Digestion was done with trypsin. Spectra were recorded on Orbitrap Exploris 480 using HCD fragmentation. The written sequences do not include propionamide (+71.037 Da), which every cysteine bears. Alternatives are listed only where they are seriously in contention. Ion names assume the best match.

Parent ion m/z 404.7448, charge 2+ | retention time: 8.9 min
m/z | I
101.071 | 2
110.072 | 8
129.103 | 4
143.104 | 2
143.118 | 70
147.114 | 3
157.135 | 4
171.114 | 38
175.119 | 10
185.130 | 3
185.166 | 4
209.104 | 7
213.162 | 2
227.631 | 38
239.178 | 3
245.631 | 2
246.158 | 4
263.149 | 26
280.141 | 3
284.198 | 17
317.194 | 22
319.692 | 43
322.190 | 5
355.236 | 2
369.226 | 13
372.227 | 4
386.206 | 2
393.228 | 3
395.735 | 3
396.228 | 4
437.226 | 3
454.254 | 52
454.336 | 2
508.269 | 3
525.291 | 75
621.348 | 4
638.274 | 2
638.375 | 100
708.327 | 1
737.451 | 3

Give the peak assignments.
638.375 → y6+
525.291 → y5+
143.118 → a2+
454.254 → y4+
319.692 → y6++
227.631 → y4++
171.114 → b2+
263.149 → y5++
317.194 → y3+
284.198 → b3+
369.226 → y7++
175.119 → y1+
110.072 → imm H
209.104 → int. AH
322.190 → int. LAH
185.166 → int. VL-CO
157.135 → int. LA-CO
396.228 → precursor-NH3++
621.348 → y6-NH3+
246.158 → y2+
185.130 → int. LA
280.141 → int. AHA
437.226 → y4-NH3+
508.269 → y5-NH3+
393.228 → int. LAHA
737.451 → y7+
355.236 → b4+
213.162 → int. VL

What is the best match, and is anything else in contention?
AVLAHAAR (prob. 0.99)

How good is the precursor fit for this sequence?
The computed m/z is 404.7430; the error is therefore +4.4 ppm.

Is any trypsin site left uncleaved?
None.